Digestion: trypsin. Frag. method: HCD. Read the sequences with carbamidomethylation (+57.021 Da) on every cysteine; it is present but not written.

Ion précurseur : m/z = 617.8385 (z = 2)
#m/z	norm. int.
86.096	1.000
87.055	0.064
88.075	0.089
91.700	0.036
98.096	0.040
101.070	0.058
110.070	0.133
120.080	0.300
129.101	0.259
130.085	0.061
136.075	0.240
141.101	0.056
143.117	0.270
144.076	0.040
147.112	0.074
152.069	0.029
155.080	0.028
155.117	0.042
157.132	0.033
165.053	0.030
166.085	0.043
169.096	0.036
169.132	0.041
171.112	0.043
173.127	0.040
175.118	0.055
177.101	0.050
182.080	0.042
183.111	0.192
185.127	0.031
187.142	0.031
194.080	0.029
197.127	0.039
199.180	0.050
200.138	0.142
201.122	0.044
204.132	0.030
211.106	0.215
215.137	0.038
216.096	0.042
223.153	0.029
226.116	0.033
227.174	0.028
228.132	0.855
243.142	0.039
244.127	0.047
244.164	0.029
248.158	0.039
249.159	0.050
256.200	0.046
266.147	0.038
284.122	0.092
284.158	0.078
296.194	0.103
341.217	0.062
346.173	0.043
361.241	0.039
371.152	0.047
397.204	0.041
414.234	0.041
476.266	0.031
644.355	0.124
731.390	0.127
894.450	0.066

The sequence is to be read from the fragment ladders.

Precursor neutral mass is 1233.662 Da (m/z 617.8385, charge state 2+).

Reading from the C-terminal end, the y series starts at water plus a proton (19.018):
y1 147.112: +128.094 = K
y2 248.158: +101.046 = T
y3 361.241: +113.083 = L/I
y4 476.266: +115.025 = D
y6 644.355: +168.089 = a gap, perhaps A + P
y7 731.390: +87.035 = S
y8 894.450: +163.060 = Y
From the final y ion to the full peptide (MH+): 340.22 = an unassigned stretch

The b series is read from the N-terminus and starts from a proton (1.007):
b2 228.132: +227.125 = a gap, perhaps A + R, or L/I + N, or Q + V
b3 341.217: +113.085 = L/I

Sequence with mass gaps: [227.125]LYS[168.089]DLTK. Any L could be I.

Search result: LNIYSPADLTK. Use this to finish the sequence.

227.125 Da is LN, whose residues add up to 227.127.
168.089 Da is PA, whose residues add up to 168.090.
Calculated mass 1233.661 Da; observed 1233.662 Da.

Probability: 0.99
Identified fragments:
y1 147.112
y2 248.158
y3 361.241
y4 476.266
y6 644.355
y7 731.390
y8 894.450
b2 228.132
b3 341.217
y1-H2O 129.101
y1-NH3 130.085
b2-NH3 211.106
a2 200.138
int PA-CO 141.101
int PA 169.096
int LT-CO 187.142
int LT-H2O 197.127
int LT 215.137
int PAD 284.122
int SPAD 371.152
int PADL 397.204
imm. L/I 86.096
imm. N 87.055
imm. Y 136.075